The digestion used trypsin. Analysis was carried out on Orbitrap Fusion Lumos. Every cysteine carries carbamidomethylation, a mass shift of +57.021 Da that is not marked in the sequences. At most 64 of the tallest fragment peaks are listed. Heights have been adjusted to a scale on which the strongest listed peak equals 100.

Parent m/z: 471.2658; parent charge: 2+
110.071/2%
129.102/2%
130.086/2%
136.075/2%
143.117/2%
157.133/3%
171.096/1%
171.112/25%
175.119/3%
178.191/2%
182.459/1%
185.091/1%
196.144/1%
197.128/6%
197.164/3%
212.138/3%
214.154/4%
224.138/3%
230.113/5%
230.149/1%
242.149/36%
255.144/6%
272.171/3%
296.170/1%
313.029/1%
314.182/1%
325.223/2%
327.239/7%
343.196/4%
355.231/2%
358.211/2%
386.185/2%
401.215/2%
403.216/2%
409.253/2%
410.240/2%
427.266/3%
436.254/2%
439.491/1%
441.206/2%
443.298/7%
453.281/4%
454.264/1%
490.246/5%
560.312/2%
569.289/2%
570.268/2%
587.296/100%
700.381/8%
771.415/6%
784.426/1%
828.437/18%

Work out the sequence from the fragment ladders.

The precursor at m/z 471.2658 with charge 2+ has a neutral mass of 940.517 Da.

y series, C-terminal end first, starting from the mass of water plus a proton (19.018):
y1 175.119: +156.101 = R
y2 272.171: +97.052 = P
y4 490.246: +218.075 = a gap, perhaps A + M(+15.99), or M + S
y5 587.296: +97.050 = P
y6 700.381: +113.085 = L/I
y7 771.415: +71.034 = A
y8 828.437: +57.022 = G
The last y ion falls 113.09 short of MH+, which corresponds to L/I

Here is the b series, read from the N-terminus and starting from a proton (1.007):
b2 171.112: +170.105 = a gap, perhaps A + V, or G + L/I
b3 242.149: +71.037 = A
b4 355.231: +113.082 = L/I

Putting the steps together: LGALP(218.075 Da)PR. This is not a full sequence. Leu and Ile weigh the same, so both are written L.

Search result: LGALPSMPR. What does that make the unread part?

The gap of 218.075 is SM, calculated 218.073.
Peptide mass: 940.516 Da (calculated).

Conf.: 0.99
Peak annotations: 587.296 = y5 | 242.149 = b3 | 171.112 = b2 | 828.437 = y8 | 700.381 = y6 | 327.239 = a4 | 255.144 = y2-17 | 771.415 = y7 | 490.246 = y4 | 214.154 = a3 | 272.171 = y2 | 224.138 = b3-18 | 175.119 = y1 | 569.289 = y5-18 | 143.117 = a2 | 355.231 = b4 | 570.268 = y5-17 | 386.185 = y3-17 | 185.091 = int. PS